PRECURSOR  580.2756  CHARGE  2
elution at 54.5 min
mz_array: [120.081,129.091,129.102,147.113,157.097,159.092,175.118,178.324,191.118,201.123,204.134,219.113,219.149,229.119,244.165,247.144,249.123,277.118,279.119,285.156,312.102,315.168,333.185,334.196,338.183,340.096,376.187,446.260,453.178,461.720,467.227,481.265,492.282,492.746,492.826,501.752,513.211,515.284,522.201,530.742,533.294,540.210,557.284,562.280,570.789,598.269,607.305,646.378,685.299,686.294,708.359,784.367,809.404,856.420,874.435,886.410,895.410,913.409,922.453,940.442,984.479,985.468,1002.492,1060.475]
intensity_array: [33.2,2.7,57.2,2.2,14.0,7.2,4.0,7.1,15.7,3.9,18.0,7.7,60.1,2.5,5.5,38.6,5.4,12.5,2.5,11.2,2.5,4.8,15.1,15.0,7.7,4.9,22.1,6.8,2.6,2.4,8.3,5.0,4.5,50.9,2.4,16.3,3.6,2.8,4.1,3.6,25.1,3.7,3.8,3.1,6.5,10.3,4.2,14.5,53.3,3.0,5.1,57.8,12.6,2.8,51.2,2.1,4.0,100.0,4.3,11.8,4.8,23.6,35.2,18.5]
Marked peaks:
y(7)	913.409
a(2)	219.149
y(6)	784.367
y(5)	685.299
b(2)	247.144
imm. F	120.081
b(3)	376.187
y(8)	1060.475
int FE	277.118
y(4)	598.269
y(3)	467.227
y(2)	338.183
int FE-CO	249.123
y(1)	175.118
int EV-CO	201.123
y(8)++	530.742
int EV	229.119
Rank 1: VFEVSMEYR, near certain
Order not fixed by the main ion series: none
Further peaks fit a co-eluting peptide: GVQC(nem)LSLEGK, charge 2, m/z 579.79; its peaks: y(1) 147.113, b(2) 157.097, y(2) 204.134, b(3) 285.156, y(4) 446.260, b(4) 513.211, y(5) 533.294, y(6) 646.378, y(7) 874.435, y(8) 1002.492

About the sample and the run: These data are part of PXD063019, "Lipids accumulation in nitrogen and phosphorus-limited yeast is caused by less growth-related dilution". Organisms in this study: Yarrowia lipolytica and Rhodotorula toruloides. The sample: strain: IFO0880; material: cells; method: label-free data-dependent acquisition, Orbitrap Fusion Lumos. Protease used: trypsin. Fragmentation used: HCD.